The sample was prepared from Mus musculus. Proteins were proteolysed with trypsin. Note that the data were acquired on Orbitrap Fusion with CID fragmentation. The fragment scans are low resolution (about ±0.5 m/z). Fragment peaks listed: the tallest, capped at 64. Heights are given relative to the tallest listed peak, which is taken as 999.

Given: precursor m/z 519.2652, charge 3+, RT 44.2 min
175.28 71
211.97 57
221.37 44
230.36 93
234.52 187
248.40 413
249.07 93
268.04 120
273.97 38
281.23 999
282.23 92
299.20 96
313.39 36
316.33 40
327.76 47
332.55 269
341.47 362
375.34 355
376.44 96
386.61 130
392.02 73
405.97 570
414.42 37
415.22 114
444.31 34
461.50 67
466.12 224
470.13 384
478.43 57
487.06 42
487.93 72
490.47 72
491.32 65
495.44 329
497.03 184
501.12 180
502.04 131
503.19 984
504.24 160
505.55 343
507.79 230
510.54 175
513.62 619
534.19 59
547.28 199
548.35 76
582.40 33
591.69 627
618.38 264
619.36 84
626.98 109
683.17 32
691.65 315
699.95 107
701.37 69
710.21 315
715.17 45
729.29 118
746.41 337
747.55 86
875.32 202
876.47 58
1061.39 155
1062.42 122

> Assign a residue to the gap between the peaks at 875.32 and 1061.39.
For a gap of 186.07, the match is tryptophan (W), with residue mass 186.08.

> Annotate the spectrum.
175.28 y1
248.40 b2(2+)
341.47 b3(2+)
375.34 y3
376.44 y3 iso1
405.97 b4(2+)
470.13 b5(2+)
478.43 b2-17
495.44 b2
505.55 b6(2+)
513.62 p-18(3+)
547.28 y5
548.35 y5 iso1
582.40 b8-18(2+)
591.69 b8(2+)
618.38 y6
619.36 y6 iso1
626.98 b9(2+)
691.65 b10(2+)
710.21 y10(2+)
746.41 y7
747.55 y7 iso1
875.32 y8
876.47 y8 iso1
1061.39 y9
1062.42 y9 iso1

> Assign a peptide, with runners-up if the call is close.
HK(tmt)WEQAGDAER (confidence 0.99)

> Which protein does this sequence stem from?
H-2 class I histocompatibility antigen, K-K alpha chain (H2-K1, P04223), residues 166 to 176; the same sequence is also encoded elsewhere (other genes: 1).

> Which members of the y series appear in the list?
y1, y3, y5, y6, y7, y8, y9 and y10.

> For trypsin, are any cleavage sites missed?
Missed sites: 1, after K2.